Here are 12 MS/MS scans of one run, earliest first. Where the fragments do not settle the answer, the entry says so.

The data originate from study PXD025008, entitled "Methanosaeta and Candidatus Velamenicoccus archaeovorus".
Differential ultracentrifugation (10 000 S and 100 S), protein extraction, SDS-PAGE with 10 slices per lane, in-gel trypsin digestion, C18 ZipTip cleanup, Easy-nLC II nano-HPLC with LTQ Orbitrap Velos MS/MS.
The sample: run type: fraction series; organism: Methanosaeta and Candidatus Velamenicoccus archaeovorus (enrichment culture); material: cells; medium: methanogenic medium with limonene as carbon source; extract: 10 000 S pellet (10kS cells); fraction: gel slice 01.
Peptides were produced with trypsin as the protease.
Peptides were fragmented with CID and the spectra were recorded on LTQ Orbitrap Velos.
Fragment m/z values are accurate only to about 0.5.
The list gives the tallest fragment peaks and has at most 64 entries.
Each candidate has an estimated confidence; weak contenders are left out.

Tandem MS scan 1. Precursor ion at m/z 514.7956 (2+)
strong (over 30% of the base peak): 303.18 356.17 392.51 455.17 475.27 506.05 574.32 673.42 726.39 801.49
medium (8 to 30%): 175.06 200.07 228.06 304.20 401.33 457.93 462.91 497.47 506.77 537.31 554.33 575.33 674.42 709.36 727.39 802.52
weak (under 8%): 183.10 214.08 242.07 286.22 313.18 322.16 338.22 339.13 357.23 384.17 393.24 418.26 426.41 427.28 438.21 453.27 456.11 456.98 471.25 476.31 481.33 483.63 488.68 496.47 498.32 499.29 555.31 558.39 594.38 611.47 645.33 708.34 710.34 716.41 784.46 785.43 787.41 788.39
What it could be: {"NLQVVGDKR": "99%"}
Chemical formula: C43H77N15O14
Fragment annotation:
  303.18 y2
  506.05 precursor-H2O(2+)
  673.42 y6
  574.32 y5
  801.49 y7
  726.39 b7
  356.17 b3
  475.27 y4
  455.17 b4
  401.33 y7(2+)
  506.77 precursor-NH3(2+)
  674.42 y6+i
  554.33 b5
  457.93 y8(2+)
  200.07 a2
  802.52 y7+i
  575.33 y5+i
  727.39 b7+i
  228.06 b2
  175.06 y1
  537.31 b5-NH3
  709.36 b7-NH3
  476.31 y4+i
  456.11 b4+i
  784.46 y7-NH3
  339.13 b3-NH3
  357.23 b3+i
  438.21 b4-NH3
  427.28 a4
  418.26 y3
  338.22 b3-H2O
  555.31 b5+i
  611.47 b6
  594.38 b6-NH3
  710.34 b7-NH3+i
  708.34 b7-H2O
  286.22 y2-NH3
  785.43 y7-NH3+i

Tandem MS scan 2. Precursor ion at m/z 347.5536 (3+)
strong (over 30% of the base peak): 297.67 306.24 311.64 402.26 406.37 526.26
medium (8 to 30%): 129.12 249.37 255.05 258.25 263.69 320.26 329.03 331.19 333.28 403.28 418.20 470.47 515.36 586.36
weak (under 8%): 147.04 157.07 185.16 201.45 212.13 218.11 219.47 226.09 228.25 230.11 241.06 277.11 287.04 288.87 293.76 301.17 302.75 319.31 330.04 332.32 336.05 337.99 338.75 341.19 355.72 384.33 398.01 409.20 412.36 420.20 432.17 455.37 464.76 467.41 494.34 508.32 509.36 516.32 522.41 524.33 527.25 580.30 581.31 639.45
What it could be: {"TKPQAIALAK": "99%"}
Chemical formula: C47H85N13O13
Fragment annotation:
  402.26 y4
  406.37 y8(2+)
  311.64 b6-H2O(2+) or b6-NH3(2+)
  526.26 b5
  331.19 y3
  470.47 y9(2+)
  320.26 b6(2+)
  515.36 y5
  258.25 y5(2+)
  403.28 y4+i
  263.69 b5(2+)
  129.12 y1-H2O
  586.36 y6
  230.11 b2
  527.25 b5+i
  218.11 y2
  516.32 y5+i
  147.04 y1
  355.72 b7(2+)
  212.13 b2-H2O

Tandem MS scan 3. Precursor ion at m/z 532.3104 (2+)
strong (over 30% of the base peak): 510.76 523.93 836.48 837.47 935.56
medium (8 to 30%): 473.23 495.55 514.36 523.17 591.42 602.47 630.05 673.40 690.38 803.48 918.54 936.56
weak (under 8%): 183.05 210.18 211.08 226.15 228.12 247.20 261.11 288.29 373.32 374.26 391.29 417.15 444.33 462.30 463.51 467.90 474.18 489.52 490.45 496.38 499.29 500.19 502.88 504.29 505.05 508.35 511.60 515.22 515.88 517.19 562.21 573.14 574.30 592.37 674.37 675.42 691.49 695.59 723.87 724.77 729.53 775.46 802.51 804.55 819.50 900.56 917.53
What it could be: {"KVYAEVLNK": "99%"}
Chemical formula: C49H82N12O14
Fragment annotation:
  836.48 y7
  935.56 y8
  837.47 y7+i
  936.56 y8+i
  523.17 precursor-H2O(2+)
  673.40 y6
  473.23 y4
  803.48 b7
  591.42 b5
  602.47 y5
  690.38 b6
  918.54 y8-NH3
  674.37 y6+i
  261.11 y2
  804.55 b7+i
  228.12 b2
  474.18 y4+i
  391.29 b3
  691.49 b6+i
  373.32 b3-H2O
  462.30 b4
  211.08 b2-NH3
  444.33 b4-H2O
  900.56 b8-NH3
  592.37 b5+i
  819.50 y7-NH3
  210.18 b2-H2O
  775.46 a7

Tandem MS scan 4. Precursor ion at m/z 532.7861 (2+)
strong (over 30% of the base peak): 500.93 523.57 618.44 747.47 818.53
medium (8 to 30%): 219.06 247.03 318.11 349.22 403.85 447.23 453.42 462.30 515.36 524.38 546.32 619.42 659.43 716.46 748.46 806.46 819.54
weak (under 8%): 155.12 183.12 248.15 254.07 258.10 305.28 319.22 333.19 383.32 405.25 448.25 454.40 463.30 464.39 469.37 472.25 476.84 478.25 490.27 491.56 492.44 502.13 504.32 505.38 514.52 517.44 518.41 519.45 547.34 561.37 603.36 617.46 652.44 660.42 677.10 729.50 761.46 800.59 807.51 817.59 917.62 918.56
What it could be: {"M[+15.9949]VAEGVLTTK": "99%"}
Chemical formula: C45H81N11O16S
Fragment annotation:
  818.53 y8
  523.57 precursor-H2O(2+)
  747.47 y7
  618.44 y6
  819.54 y8+i
  219.06 a2
  447.23 b4
  318.11 b3
  247.03 b2
  462.30 y4
  349.22 y3
  748.46 y7+i
  619.42 y6+i
  716.46 b7
  448.25 b4+i
  561.37 y5
  603.36 b6
  817.59 b8
  463.30 y4+i
  248.15 y2
  917.62 y9
  729.50 y7-H2O
  504.32 b5
  800.59 y8-H2O

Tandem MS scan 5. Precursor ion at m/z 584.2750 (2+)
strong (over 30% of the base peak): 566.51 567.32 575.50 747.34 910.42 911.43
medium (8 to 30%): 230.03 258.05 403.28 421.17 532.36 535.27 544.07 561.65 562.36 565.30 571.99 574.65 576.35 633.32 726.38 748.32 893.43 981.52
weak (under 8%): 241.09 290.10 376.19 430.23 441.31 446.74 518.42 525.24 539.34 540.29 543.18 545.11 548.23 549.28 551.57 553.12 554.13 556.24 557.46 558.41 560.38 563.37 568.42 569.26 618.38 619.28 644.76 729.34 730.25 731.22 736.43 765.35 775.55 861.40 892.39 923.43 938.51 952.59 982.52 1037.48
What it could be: {"WAYNTEIDR": "99%"}
Chemical formula: C52H74N14O17
Fragment annotation:
  575.50 precursor-H2O(2+)
  910.42 y7
  747.34 y6
  911.43 y7+i
  258.05 b2
  633.32 y5
  532.36 y4
  981.52 y8
  230.03 a2
  421.17 b3
  403.28 y3
  893.43 y7-NH3
  535.27 b4
  861.40 b7-NH3
  290.10 y2
  892.39 y7-H2O
  619.28 b5-NH3
  982.52 y8+i
  765.35 b6
  730.25 y6-NH3
  729.34 y6-H2O

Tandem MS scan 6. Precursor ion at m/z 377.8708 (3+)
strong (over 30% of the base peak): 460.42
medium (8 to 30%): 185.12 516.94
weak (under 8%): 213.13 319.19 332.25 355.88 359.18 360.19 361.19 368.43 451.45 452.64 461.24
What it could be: {"VLFETVHMR": "90%"}
Chemical formula: C51H82N14O13S
Fragment annotation:
  460.42 y7(2+)
  516.94 y8(2+)
  185.12 a2
  213.13 b2
  451.45 y7-H2O(2+)

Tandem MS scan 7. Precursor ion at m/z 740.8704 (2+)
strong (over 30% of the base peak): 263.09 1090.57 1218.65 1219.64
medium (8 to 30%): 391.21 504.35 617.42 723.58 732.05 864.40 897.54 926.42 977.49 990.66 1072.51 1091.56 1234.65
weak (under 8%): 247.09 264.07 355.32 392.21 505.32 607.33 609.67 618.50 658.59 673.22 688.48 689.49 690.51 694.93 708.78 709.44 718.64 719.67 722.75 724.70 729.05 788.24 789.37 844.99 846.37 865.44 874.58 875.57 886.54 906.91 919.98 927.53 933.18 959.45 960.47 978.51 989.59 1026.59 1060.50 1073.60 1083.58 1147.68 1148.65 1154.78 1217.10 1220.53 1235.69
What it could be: {"M[+15.9949]VSSADEGAILKPF": "99%"}
Chemical formula: C65H105N15O22S
Fragment annotation:
  1218.65 b12
  1219.64 b12+i
  1090.57 b11
  263.09 y2
  977.49 b10
  1091.56 b11+i
  391.21 y3
  864.40 b9
  1234.65 y12
  1072.51 b11-H2O
  617.42 y5
  504.35 y4
  732.05 precursor-H2O(2+)
  978.51 b10+i
  1235.69 y12+i
  989.59 y9
  959.45 b10-H2O
  846.37 b9-H2O
  1147.68 y11
  618.50 y5+i
  1073.60 b11-H2O+i
  1060.50 y10
  1148.65 y11+i
  392.21 y3+i
  874.58 y8
  688.48 y6
  865.44 b9+i
  607.33 b6
  505.32 y4+i
  960.47 b10-H2O+i
  247.09 b2

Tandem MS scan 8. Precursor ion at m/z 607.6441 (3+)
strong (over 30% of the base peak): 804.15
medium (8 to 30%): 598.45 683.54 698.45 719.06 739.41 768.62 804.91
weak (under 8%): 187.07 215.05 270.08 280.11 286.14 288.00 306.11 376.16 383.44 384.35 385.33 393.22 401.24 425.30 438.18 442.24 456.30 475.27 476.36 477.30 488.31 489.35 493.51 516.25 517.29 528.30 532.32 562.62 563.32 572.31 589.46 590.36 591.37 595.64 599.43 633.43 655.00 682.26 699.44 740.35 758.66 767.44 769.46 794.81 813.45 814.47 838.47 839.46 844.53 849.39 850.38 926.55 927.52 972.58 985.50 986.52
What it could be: {"TIAVAGLAFKPDTDDMR": "99%"}
Chemical formula: C79H129N21O26S
Fragment annotation:
  804.15 y15(2+)
  719.06 y13(2+)
  683.54 y12(2+)
  768.62 y14(2+)
  598.45 y10(2+)
  849.39 y7
  187.07 a2
  215.05 b2
  489.35 y8(2+)
  425.30 y7(2+)
  655.00 y11(2+)
  456.30 b5
  850.38 y7+i

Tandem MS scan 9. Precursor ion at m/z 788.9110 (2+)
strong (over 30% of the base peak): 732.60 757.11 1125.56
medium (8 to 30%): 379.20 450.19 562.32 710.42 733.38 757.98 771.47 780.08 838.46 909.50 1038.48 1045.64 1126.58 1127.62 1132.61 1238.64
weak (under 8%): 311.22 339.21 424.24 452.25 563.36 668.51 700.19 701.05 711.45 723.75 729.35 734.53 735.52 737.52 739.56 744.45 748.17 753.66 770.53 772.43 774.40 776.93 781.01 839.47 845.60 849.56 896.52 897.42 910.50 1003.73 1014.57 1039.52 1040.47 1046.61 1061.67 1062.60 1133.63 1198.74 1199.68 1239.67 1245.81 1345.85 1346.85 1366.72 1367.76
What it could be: {"LPGALSEAQM[+15.9949]LAFGR": "99%"}
Chemical formula: C69H113N19O21S
Fragment annotation:
  732.60 y14(2+)
  1125.56 y10
  780.08 precursor-H2O(2+)
  1126.58 y10+i
  909.50 y8
  1038.48 y9
  379.20 y3
  450.19 y4
  1127.62 b11
  1238.64 y11
  838.46 y7
  710.42 y6
  1039.52 y9+i
  339.21 b4
  1366.72 y13
  424.24 a5
  910.50 y8+i
  452.25 b5
  1239.67 y11+i
  1345.85 b13
  739.56 b8
  668.51 b7
  1198.74 b12
  849.56 b9-H2O
  1367.76 y13+i
  311.22 a4
  1014.57 b10
  1199.68 b12+i
  1346.85 b13+i

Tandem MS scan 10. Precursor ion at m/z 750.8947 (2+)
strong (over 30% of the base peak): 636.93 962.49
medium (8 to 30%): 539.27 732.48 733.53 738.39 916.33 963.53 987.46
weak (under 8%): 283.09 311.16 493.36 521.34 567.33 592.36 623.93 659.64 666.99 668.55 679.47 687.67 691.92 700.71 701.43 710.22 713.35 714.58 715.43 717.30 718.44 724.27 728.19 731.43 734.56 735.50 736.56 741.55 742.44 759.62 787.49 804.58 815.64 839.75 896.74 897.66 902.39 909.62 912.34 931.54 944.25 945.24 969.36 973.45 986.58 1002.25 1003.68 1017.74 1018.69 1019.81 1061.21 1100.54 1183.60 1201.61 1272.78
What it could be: {"EVPGGVPGFEPFIR": "80%"}
Fragment annotation:
  636.93 y12(2+)
  962.49 y8
  963.53 y8+i
  539.27 b6
  969.36 b10
  521.34 b6-H2O
  1100.54 y10-H2O
  1272.78 y12

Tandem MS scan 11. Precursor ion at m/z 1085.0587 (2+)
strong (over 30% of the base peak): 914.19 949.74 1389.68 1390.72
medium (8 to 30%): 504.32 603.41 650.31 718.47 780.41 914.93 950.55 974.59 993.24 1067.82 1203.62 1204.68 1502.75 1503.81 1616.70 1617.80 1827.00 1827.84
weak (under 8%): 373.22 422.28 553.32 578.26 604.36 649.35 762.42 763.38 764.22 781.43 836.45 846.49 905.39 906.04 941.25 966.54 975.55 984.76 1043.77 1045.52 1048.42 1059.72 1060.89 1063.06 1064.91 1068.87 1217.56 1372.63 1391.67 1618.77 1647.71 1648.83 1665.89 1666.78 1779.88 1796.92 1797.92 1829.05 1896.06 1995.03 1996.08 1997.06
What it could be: {"AISAPINIWNDQQDVMVVR": "99%"}
Chemical formula: C95H153N27O29S
Fragment annotation:
  914.19 y15(2+)
  1389.68 y11
  949.74 y16(2+)
  1390.72 y11+i
  1203.62 y10
  1204.68 y10+i
  1827.84 y15+i
  993.24 y17(2+)
  504.32 y4
  1827.00 y15
  1616.70 y13
  1502.75 y12
  974.59 y8
  1503.81 y12+i
  780.41 b8
  1617.80 y13+i
  718.47 y6
  603.41 y5
  650.31 b7-NH3
  649.35 b7-H2O
  373.22 y3
  1665.89 b15
  1896.06 b17
  763.38 b8-NH3
  846.49 y7
  1648.83 b15-NH3
  781.43 b8+i
  1995.03 b18
  1996.08 b18+i
  975.55 y8+i
  1796.92 b16
  1797.92 b16+i
  1666.78 b15+i
  422.28 b5-H2O
  1779.88 b16-NH3
  762.42 b8-H2O
  764.22 b8-NH3+i
  604.36 y5+i
  1647.71 b15-H2O
  1372.63 y11-NH3
  553.32 b6
  966.54 b9

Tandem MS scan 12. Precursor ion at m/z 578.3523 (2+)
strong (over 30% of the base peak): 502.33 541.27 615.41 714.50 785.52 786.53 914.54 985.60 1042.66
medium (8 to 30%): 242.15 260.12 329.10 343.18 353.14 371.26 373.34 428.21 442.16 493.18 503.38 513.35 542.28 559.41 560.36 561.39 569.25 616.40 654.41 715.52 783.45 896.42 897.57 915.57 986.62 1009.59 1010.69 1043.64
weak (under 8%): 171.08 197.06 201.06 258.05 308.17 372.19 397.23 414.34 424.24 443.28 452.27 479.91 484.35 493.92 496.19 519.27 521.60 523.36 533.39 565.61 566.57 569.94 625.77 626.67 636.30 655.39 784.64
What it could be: {"IGAEAVLELLK": "99%"}
Chemical formula: C53H94N12O16
Fragment annotation:
  785.52 y7
  714.50 y6
  615.41 y5
  1042.66 y10
  502.33 y4
  914.54 y8
  541.27 b6
  786.53 y7+i
  985.60 y9
  715.52 y6+i
  654.41 b7
  616.40 y5+i
  442.16 b5
  371.26 b4
  896.42 b9
  569.25 precursor-H2O(2+)
  986.62 y9+i
  1043.64 y10+i
  1009.59 b10
  915.57 y8+i
  783.45 b8
  503.38 y4+i
  373.34 y3
  542.28 b6+i
  242.15 b3
  1010.69 b10+i
  260.12 y2
  353.14 b4-H2O
  343.18 a4
  655.39 b7+i
  414.34 a5
  636.30 b7-H2O
  424.24 b5-H2O
  784.64 b8+i
  171.08 b2
  372.19 b4+i
  523.36 b6-H2O
  308.17 y5(2+)
  443.28 b5+i